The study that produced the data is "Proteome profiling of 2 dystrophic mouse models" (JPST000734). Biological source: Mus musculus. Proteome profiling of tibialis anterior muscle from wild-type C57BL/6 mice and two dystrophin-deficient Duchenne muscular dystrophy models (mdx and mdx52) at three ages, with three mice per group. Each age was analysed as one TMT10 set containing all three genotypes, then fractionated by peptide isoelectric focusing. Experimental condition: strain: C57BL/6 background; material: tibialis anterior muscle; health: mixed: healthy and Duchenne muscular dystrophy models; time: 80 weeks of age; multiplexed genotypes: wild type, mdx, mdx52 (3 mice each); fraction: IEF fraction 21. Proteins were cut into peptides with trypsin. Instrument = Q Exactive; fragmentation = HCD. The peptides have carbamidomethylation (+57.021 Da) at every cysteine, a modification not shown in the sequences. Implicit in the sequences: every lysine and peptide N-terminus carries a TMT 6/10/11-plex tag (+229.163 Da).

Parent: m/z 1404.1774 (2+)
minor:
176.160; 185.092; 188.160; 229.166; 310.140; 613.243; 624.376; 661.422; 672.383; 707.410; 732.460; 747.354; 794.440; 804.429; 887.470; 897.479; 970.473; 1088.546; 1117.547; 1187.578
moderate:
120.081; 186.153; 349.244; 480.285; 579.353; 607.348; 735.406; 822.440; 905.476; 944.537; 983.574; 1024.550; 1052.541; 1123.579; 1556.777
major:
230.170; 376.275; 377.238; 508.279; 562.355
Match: FMVQSM[+15.9949]FAPPDTSDM[+15.9949]EAVWK
How sure: 0.99
Elemental formula: C120[13C]8H193N25[15N]2O37S3 | Calculated mass: 2806.3422 Da | Source protein: Vesicle-associated membrane protein-associated protein B (Vapb, Q9QY76)
Fragment ions: 120.081 = Imm-F; 230.170 = whole tag; 310.140 = internal PPD; 349.244 = a(1); 376.275 = y(1); 377.238 = b(1); 480.285 = a(2); 508.279 = b(2); 562.355 = y(2); 579.353 = a(3); 607.348 = b(3); 613.243 = internal PPDTSD; 661.422 = y(3); 707.410 = a(4); 732.460 = y(4); 735.406 = b(4); 794.440 = a(5); 804.429 = b(5)-H2O; 822.440 = b(5); 905.476 = b(6)-CH4SO; 944.537 = y(6)-CH4SO; 1052.541 = b(7)-CH4SO; 1123.579 = b(8)-CH4SO; 1187.578 = b(8); 1556.777 = y(12)-CH4SO